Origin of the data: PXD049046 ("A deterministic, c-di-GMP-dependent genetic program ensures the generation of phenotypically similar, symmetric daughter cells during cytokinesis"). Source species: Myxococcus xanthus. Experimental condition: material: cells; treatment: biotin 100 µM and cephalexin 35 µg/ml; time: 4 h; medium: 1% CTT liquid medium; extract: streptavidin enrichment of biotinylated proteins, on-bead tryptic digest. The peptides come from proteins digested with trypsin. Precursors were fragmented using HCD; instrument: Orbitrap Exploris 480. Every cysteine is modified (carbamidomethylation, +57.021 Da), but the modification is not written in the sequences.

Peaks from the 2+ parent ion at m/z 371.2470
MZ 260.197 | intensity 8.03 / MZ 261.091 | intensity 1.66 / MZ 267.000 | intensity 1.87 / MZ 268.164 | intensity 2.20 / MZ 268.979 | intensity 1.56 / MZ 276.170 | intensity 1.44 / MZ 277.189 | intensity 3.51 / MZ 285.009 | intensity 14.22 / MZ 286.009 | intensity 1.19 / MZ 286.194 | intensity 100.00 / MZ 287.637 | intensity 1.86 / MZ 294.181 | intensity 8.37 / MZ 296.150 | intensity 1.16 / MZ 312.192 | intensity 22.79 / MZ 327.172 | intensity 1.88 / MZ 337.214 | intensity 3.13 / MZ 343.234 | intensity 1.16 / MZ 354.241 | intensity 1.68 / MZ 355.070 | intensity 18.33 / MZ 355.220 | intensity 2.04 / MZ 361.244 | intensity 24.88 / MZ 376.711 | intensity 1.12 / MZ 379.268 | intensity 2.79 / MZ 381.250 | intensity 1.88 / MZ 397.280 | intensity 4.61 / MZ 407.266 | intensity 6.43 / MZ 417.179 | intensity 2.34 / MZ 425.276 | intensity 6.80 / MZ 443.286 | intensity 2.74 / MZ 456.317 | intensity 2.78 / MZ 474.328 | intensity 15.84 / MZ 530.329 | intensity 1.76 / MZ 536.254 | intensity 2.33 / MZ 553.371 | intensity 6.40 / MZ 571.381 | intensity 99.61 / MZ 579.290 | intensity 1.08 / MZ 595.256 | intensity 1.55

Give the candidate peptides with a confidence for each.
AVPLTLK (85%)

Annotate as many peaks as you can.
y5^2+ (286.19) | y5 (571.38) | y3 (361.24) | PLT internal (312.19) | y4 (474.33) | PLT-H2O internal (294.18) | y2 (260.20) | PLTL internal (425.28) | y5-H2O (553.37) | y5-H2O^2+ (277.19) | y4-H2O (456.32) | b3 (268.16) | b4 (381.25) | y3-H2O (343.23)

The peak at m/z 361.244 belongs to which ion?
The peak at m/z 361.244 belongs to y3, i.e. the last 3 residues (TLK), charge 1+.